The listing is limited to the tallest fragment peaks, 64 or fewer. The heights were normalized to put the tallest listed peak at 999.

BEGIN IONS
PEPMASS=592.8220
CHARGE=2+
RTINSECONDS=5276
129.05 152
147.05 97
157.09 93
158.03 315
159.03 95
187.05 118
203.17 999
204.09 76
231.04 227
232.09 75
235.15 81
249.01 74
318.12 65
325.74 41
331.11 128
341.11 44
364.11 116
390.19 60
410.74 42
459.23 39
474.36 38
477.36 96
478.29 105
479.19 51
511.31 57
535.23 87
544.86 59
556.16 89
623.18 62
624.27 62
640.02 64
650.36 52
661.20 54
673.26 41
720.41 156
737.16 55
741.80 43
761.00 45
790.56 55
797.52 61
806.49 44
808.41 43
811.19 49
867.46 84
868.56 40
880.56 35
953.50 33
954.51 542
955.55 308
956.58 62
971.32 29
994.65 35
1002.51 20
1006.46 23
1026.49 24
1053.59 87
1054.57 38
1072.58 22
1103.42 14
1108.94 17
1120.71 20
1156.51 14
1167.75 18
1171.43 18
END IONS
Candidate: MVSFELFLAK, almost certain
Elemental formula: C57H89N11O14S
Explained intensity: 51%
Cleavages seen: 7 of 9
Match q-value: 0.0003
Observed mass: 1183.629 Da
Peaks accounted for:
y1	147.05
y3	331.11
y4	478.29
y6	720.41
y7	867.46
y8	954.51
y9	1053.59
b2	231.04
b3	318.12
y1-H2O	129.05
a2	203.17
y7 iso1	868.56
y8 iso1	955.55
y9 iso1	1054.57

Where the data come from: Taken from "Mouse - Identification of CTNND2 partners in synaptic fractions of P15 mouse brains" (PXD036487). Organism(s): Mus musculus. Digestion: trypsin. Instrument: Orbitrap Fusion, HCD. Fragment tolerance: 0.5 m/z.